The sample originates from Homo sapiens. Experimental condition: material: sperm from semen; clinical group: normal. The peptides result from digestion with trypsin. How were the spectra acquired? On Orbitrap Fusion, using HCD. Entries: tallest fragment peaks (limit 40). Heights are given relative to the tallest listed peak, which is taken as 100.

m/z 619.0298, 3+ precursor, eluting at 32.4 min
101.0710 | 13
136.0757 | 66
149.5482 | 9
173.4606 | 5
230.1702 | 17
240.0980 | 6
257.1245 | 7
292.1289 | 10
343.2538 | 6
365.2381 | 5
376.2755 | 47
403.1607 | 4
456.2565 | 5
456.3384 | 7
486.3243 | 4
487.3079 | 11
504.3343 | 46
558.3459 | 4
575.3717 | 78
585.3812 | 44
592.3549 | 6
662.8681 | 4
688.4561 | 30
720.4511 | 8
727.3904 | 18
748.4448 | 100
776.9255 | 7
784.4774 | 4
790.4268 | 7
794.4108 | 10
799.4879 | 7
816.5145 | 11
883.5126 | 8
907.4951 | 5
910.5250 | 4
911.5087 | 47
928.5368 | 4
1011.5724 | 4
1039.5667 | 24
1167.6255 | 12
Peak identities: y1 at 376.28, y2 at 504.33, y3 at 575.37, y4 at 688.46, y5 at 816.51, b1 at 343.25, b2 at 456.34, b3 at 585.38, b4 at 748.44, b5 at 911.51, b6 at 1039.57, b7 at 1167.63, y2-H2O at 486.32, y2-NH3 at 487.31, y3-NH3 at 558.35, y5-NH3 at 799.49, a4 at 720.45, a5 at 883.51, a6 at 1011.57, internal-QQ at 257.12, internal-YQ at 292.13, imm Q at 101.07, imm Y at 136.08, tag ion at 230.17
Candidate: [TMT6plex]-LIEYYQQLAQK[TMT6plex] (confidence 99%)
Modifications: a TMT 6/10/11-plex tag on the N-terminus and a TMT 6/10/11-plex tag on K11 | Chemical formula: C81[13C]8H141N17[15N]2O23 | Calculated monoisotopic mass: 1854.0657 Da | Precursor error: +1.0 ppm | Intensity explained: 86% | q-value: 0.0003 | Protein match: Dynactin subunit 4 (DCTN4, Q9UJW0) | Location: 147-157 | Taxon: Homo sapiens | Order taken from the database: none